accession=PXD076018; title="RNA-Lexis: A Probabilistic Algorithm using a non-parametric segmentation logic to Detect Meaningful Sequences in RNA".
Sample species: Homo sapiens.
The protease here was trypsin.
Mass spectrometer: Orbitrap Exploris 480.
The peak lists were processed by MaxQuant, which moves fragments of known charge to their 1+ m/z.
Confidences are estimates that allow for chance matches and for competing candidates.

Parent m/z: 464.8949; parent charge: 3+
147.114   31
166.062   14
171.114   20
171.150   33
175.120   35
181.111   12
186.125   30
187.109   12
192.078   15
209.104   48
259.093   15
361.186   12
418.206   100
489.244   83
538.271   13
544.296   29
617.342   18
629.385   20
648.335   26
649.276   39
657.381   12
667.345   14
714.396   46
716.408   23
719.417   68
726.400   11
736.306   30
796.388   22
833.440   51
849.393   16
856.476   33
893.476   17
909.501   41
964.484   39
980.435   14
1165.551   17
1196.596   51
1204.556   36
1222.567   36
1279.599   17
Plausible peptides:
* [Carbamidomethyl]-INKMLSC[Carbamidomethyl]AGADR [60%]
* INK[Carbamidomethyl]MLSC[Carbamidomethyl]AGADR [30%]
Observed mass: 1391.663 Da
Ion assignments under the best match:
- y4, 418.21
- y5, 489.24
- y6, 649.28
- y11-H2O, 1204.56
- y11, 1222.57
- y1, 175.12
- y7, 736.31
- b4, 544.30
- a5, 629.39
- b1, 171.11
- y8, 849.39
- y9, 980.44
- b5, 657.38
- y3, 361.19
- b6-H2O, 726.40